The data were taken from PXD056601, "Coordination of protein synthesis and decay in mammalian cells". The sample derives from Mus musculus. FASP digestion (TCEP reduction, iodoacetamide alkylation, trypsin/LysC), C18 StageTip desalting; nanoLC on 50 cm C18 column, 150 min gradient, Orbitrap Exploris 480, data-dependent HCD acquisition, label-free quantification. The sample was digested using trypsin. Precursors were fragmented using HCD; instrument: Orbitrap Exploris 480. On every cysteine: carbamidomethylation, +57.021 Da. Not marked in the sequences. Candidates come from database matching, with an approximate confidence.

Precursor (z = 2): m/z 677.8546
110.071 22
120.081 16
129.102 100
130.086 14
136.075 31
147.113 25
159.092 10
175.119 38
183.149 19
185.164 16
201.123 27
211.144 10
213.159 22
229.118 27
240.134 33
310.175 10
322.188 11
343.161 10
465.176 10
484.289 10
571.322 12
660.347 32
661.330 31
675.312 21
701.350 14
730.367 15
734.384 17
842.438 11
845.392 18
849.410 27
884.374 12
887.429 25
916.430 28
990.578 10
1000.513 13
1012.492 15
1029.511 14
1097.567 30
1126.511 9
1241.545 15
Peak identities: 147.113 = y1+, 310.175 = y2+, 701.350 = y5+, 887.429 = y6+, 1000.513 = y7+, 1097.567 = y8+, 129.102 = y1-H2O+, 130.086 = y1-NH3+, 240.134 = b2-H2O+, 465.176 = int WYD, 675.312 = int PLWYD, 136.075 = immonium Y, 159.092 = immonium W
Leading candidate: EKPLWYDIYK
Match confidence: 0.99
Alternative assignments: none close
Molecular formula: C67H95N13O17
Matched intensity: 40%
Bond coverage: 6 of 9
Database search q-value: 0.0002
Protein match: Small ribosomal subunit protein mS23 (Mrps23, Q8VE22)
Position in protein: 27-36
Organism: Mus musculus
Measured neutral mass: 1353.695 Da